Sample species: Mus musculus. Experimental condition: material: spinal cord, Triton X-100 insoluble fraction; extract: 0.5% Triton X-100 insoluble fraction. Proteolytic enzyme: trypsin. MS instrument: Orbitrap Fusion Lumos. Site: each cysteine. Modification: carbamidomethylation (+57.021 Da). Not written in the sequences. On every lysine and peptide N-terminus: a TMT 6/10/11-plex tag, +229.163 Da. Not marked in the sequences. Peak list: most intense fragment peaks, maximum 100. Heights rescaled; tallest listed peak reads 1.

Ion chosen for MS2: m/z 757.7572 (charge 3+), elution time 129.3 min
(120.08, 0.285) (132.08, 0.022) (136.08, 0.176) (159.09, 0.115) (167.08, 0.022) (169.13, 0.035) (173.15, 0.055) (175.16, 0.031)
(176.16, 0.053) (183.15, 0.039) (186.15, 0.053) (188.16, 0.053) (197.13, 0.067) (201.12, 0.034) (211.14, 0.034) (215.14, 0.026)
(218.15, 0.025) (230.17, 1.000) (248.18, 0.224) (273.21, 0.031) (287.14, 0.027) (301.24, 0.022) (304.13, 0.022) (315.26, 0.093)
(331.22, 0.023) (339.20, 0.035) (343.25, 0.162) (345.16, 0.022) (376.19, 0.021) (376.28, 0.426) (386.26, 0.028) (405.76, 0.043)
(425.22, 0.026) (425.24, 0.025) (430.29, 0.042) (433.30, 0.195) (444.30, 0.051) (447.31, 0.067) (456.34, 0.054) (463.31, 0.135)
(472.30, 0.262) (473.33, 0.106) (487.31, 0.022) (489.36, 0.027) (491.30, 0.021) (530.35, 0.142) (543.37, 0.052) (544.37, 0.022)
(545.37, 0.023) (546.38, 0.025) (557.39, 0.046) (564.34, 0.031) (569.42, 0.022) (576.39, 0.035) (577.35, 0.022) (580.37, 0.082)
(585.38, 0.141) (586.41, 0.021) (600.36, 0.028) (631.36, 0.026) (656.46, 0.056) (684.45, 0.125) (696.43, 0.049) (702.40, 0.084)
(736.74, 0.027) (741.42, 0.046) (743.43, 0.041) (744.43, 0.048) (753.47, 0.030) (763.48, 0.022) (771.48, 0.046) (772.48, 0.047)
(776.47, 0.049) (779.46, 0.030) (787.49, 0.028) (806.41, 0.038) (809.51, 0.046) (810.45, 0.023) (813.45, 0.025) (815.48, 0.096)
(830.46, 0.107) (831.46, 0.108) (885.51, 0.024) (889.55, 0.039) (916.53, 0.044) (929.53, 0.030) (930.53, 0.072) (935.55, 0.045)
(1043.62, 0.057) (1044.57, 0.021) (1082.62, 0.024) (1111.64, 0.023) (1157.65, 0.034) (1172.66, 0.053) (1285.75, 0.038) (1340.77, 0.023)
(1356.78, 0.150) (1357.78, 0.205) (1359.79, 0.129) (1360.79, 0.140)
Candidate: GAVSSALYM(ox)AWLEALSK (firm, 99%)
Calculated monoisotopic mass: 2270.2386 Da; Error: +4.9 ppm; Share of listed intensity explained: 30%; Backbone bonds with an ion: 8 of 16; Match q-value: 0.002; Protein match: Solute carrier family 12 member 2 (Slc12a2, P55012); Location: 1169-1185; Taxon: Mus musculus; Residues the ladder does not order: G1-S5, Y8-W11, E13-A14
Peak annotations: 136.08 [immonium Y]; 159.09 [immonium W]; 230.17 [intact tag]; 376.28 [y1+]; 463.31 [y2+]; 576.39 [y3+]; 631.36 [b5+]; 702.40 [b6+]; 776.47 [y5+]; 787.49 [a7+]; 815.48 [b7+]; 889.55 [y6+]
Likely co-fragmented peptide: LELVSYFGK (2+, m/z 757.46): 433.30 [y2+]; 472.30 [b2+]; 580.37 [y3+]; 585.38 [b3+]; 684.45 [b4+]; 743.43 [y4+]; 771.48 [b5+]; 830.46 [y5+]; 929.53 [y6+]